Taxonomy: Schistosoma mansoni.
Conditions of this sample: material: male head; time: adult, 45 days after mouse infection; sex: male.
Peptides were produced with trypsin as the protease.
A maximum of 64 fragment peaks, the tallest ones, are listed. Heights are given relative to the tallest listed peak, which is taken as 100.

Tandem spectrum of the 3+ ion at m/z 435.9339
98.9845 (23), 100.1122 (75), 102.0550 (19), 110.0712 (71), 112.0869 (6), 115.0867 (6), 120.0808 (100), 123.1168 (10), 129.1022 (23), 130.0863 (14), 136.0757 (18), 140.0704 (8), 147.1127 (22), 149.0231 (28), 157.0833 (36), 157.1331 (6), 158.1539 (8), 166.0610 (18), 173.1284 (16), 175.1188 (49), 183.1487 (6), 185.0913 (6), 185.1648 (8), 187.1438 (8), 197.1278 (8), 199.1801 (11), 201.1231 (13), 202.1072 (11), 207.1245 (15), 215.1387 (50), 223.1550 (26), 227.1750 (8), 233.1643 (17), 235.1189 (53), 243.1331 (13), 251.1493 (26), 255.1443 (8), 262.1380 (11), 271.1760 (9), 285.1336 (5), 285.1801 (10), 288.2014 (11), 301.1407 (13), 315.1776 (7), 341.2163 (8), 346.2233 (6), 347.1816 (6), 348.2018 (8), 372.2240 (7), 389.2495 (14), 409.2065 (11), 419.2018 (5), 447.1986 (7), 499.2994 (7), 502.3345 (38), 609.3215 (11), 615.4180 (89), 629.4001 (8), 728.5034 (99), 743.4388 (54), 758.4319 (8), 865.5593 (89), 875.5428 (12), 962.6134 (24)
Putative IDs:
1. LETPHLILTLR: high
PTMs: none; Formula: C60H104N16O16; Bond coverage: 9 of 10; Species: Schistosoma mansoni; Neutral mass: 1304.780 Da; Stretches of unproven order: L1-E2
Peak assignments: y6+ at 728.5034, y7+ at 865.5593, y5+ at 615.4180, immonium H at 110.0712, a2+ at 215.1387, y1+ at 175.1188, y4+ at 502.3345, y8+ at 962.6134, immonium E at 102.0550, y3+ at 389.2495, b2+ at 243.1331, y2+ at 288.2014, y2-NH3+ at 271.1760, internal PHL at 348.2018, y3-NH3+ at 372.2240, immonium R-NH3 at 112.0869